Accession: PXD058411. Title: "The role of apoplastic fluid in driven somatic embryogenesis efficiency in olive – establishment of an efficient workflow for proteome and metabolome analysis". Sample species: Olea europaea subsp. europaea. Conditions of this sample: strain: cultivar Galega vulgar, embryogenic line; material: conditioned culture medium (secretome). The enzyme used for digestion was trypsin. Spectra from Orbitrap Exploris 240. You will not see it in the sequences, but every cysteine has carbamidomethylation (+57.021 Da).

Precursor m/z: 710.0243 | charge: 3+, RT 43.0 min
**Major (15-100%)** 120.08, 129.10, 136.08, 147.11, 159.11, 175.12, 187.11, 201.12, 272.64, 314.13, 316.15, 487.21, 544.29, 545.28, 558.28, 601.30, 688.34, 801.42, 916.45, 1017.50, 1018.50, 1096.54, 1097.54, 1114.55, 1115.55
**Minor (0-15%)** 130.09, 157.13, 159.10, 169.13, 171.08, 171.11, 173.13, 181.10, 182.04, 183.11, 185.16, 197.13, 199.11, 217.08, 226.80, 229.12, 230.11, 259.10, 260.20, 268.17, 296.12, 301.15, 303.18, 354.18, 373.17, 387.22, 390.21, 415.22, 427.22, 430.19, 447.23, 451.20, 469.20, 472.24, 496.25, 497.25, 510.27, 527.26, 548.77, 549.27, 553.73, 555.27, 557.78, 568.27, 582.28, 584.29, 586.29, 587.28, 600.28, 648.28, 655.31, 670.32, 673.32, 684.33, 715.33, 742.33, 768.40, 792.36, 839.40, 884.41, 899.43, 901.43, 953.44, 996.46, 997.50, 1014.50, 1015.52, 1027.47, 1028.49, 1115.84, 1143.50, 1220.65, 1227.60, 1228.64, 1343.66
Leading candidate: SVEVGGGSLDLPTDLSGPGSQR
Estimated confidence: 0.99
Modifications: none; Calculated mass: 2127.0444 Da; Explained intensity: 69%; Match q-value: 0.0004; Taxon: Olea europaea; Neutral mass: 2127.051 Da; Stretches of unproven order: S1-V2, L9-D10
Peak labels:
159.11: a2
171.11: int(PT-CO)
173.13: int(SL-CO)
175.12: y1
181.10: int(PT-H2O)
183.11: int(SL-H2O)
187.11: b2
199.11: int(PT)
201.12: int(SL)
217.08: int(TD)
229.12: int(VE)
259.10: int(GGGS)
272.64: y5^2
296.12: int(PTD-H2O)
301.15: y6^2
303.18: y2
314.13: int(PTD)
316.15: b3
390.21: y3
415.22: b4
427.22: int(DLPT)
447.23: y4
472.24: b5
527.26: y5-NH3
544.29: y5
548.77: y11-H2O^2
549.27: y11-H2O^2 isotope
557.78: y11^2
568.27: b7-H2O
584.29: y6-NH3
586.29: b7
601.30: y6
655.31: b8-H2O
670.32: y7-H2O
673.32: b8
688.34: y7
768.40: b9-H2O
801.42: y8
899.43: y9-NH3
901.43: b10
916.45: y9
1014.50: b11
1017.50: y10
1096.54: y11-H2O
1097.54: y11-H2O isotope
1114.55: y11
1115.55: y11 isotope